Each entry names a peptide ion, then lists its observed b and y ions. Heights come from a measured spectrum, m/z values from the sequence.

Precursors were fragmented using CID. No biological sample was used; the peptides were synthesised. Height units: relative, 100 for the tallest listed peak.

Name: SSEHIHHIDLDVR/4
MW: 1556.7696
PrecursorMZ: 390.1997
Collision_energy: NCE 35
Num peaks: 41
137.60 1 y2++
175.07 12 b2
175.12 12 y1
195.11 2 y3++
221.09 1 b4++
231.11 1 b6+++
251.65 7 y4++
274.19 94 y2
276.80 2 b7+++
277.63 1 b5++
304.11 1 b3
309.17 1 y5++
314.49 2 b8+++
346.16 2 b6++
352.83 33 b9+++
365.71 7 y6++
373.21 19 y9+++
389.21 1 y3
390.53 1 b10+++
414.69 14 b7++
418.89 7 y10+++
428.87 69 b11+++
441.17 3 b4
461.89 61 b12+++
461.91 61 y11+++
471.23 2 b8++
490.92 100 y12+++
502.30 25 y4
528.75 38 b9++
554.26 1 b5
559.31 4 y9++
585.29 9 b10++
617.33 7 y5
627.84 1 y10++
642.80 2 b11++
691.32 1 b6
692.34 1 b12++
692.36 1 y11++
730.41 1 y6
828.37 1 b7
867.47 1 y7

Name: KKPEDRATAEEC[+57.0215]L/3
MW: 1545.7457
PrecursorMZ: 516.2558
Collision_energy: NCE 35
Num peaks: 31
242.15 1 b4++
257.20 1 b2
292.13 13 y2
299.66 1 b5++
354.25 1 b3
377.71 1 b6++
413.23 3 b7++
421.18 2 y3
463.76 11 b8++
475.22 1 y8++
483.29 2 b4
499.27 8 b9++
550.22 1 y4
563.80 14 b10++
597.26 1 y10++
598.32 1 b5
621.25 1 y5
628.32 48 b11++
645.79 2 y11++
708.33 100 b12++
709.83 16 y12++
722.30 1 y6
754.42 1 b6
793.34 1 y7
825.46 1 b7
926.51 1 b8
949.44 1 y8
997.54 1 b9
1064.47 1 y9
1126.59 1 b10
1255.63 1 b11

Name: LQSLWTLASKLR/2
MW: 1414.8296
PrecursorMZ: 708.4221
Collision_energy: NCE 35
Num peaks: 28
242.15 14 b2
288.20 8 y2
329.18 14 b3
344.23 1 y6++
394.75 2 y7++
416.30 7 y3
442.27 4 b4
487.79 10 y8++
503.33 31 y4
544.33 9 y9++
564.82 1 b10++
574.37 46 y5
587.85 75 y10++
621.37 6 b11++
628.35 9 b5
651.88 38 y11++
687.45 40 y6
729.39 3 b6
788.50 82 y7
842.48 2 b7
913.51 3 b8
974.58 100 y8
1000.55 2 b9
1087.66 22 y9
1128.64 4 b10
1174.69 74 y10
1241.73 8 b11
1302.75 1 y11

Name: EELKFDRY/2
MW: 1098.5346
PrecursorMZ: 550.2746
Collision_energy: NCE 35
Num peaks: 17
182.08 2 y1
259.09 16 b2
324.17 1 b5++
338.18 30 y2
364.69 14 y5++
372.18 6 b3
421.23 86 y6++
453.21 26 y3
459.74 38 b7++
485.75 11 y7++
500.27 2 b4
600.28 100 y4
647.34 2 b5
728.37 35 y5
762.37 11 b6
841.46 23 y6
918.47 4 b7

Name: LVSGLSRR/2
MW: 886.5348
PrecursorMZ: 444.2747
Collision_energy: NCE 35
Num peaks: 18
175.12 100 y1
213.16 36 b2
266.17 9 y4++
294.68 15 y5++
300.19 23 b3
331.22 21 y2
338.20 57 y6++
357.21 36 b4
357.22 36 b7++
387.73 88 y7++
418.25 48 y3
470.30 14 b5
531.34 25 y4
557.33 17 b6
588.36 15 y5
675.39 48 y6
713.43 67 b7
774.46 4 y7

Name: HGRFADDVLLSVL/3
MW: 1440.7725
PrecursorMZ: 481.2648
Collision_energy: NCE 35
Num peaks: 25
176.10 1 b3++
195.09 1 b2
231.17 3 y2
285.15 1 b5++
318.20 3 y3
351.19 1 b3
400.18 1 b7++
449.71 2 b8++
498.26 1 b4
506.25 6 b9++
544.37 1 y5
562.80 25 b10++
569.29 1 b5
606.31 41 b11++
624.35 1 y11++
655.85 100 b12++
684.32 1 b6
758.47 1 y7
799.35 1 b7
873.49 1 y8
898.42 1 b8
944.53 1 y9
1011.50 1 b9
1124.58 1 b10
1211.62 1 b11

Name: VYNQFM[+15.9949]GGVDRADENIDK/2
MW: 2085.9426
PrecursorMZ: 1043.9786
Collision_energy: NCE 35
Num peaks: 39
375.22 1 y3
377.18 1 b3
489.27 3 y4
505.24 1 b4
538.25 1 y9++
616.30 1 y11++
618.31 6 y5
642.30 1 b11++
644.81 1 y12++
652.31 1 b5
677.81 1 b12++
718.33 1 y13++
733.34 2 y6
735.33 1 b13++
799.34 1 b6
804.37 1 y7
856.37 1 b7
856.87 1 b15++
912.91 1 y16++
913.39 6 b8
913.41 6 b16++
960.47 6 y8
970.93 4 b17++
1012.46 100 b9
1075.50 1 y9
1127.48 2 b10
1174.57 1 y10
1231.59 1 y11
1283.58 1 b11
1288.61 2 y12
1354.62 2 b12
1435.65 1 y13
1469.65 6 b13
1582.72 1 y14
1598.69 2 b14
1710.78 1 y15
1712.73 1 b15
1825.82 2 b16
1940.84 1 b17

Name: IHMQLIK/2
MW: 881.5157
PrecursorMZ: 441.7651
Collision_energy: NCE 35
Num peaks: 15
147.11 4 y1
251.15 46 b2
251.17 46 y4++
260.20 3 y2
312.17 1 b5++
368.71 1 b6++
373.28 3 y3
382.19 6 b3
385.22 100 y6++
501.34 6 y4
510.25 2 b4
623.33 10 b5
632.38 96 y5
736.42 18 b6
769.44 5 y6

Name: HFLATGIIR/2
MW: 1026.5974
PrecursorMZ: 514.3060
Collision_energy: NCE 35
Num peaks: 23
175.12 2 y1
235.13 1 b4++
280.18 1 y5++
285.13 53 b2
288.20 1 y2
314.17 1 b6++
315.70 1 y6++
370.71 1 b7++
372.24 1 y7++
398.22 7 b3
401.29 1 y3
427.25 1 b8++
445.78 1 y8++
458.31 5 y4
469.26 5 b4
559.36 10 y5
570.30 1 b5
627.32 1 b6
630.39 31 y6
740.41 2 b7
743.48 100 y7
853.49 2 b8
890.55 33 y8

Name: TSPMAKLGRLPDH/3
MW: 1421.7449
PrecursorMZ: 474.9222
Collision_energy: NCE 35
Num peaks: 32
136.06 1 y2++
156.08 6 y1
189.09 11 b2
271.10 1 y2
286.14 1 b3
308.66 1 b6++
319.17 1 y5++
347.69 1 y6++
365.20 1 b7++
368.16 1 y3
393.71 1 b8++
404.23 1 y7++
417.18 1 b4
468.27 1 y8++
481.24 1 y4
488.22 1 b5
503.79 9 y9++
528.31 1 b10++
569.31 7 y10++
616.31 1 b6
617.84 100 y11++
634.34 10 b12++
637.34 1 y5
661.36 5 y12++
694.36 1 y6
729.40 1 b7
786.42 1 b8
807.45 1 y7
935.54 1 y8
1006.58 1 y9
1055.60 1 b10
1152.66 1 b11

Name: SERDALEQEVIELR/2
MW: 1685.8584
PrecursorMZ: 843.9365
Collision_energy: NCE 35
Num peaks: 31
288.20 52 y2
373.18 9 b3
417.25 17 y3
465.22 4 b8++
488.21 36 b4
508.27 1 y8++
529.74 8 b9++
530.33 15 y4
559.25 6 b5
579.28 5 b10++
600.34 8 y10++
629.40 34 y5
672.33 16 b6
700.34 6 b12++
735.90 100 y12++
756.88 5 b13++
758.44 21 y6
800.42 31 y13++
801.37 66 b7
886.50 50 y7
929.43 8 b8
1015.54 34 y8
1058.47 38 b9
1128.63 15 y9
1157.54 20 b10
1199.66 52 y10
1270.63 20 b11
1314.69 24 y11
1399.67 82 b12
1470.79 1 y12
1512.75 22 b13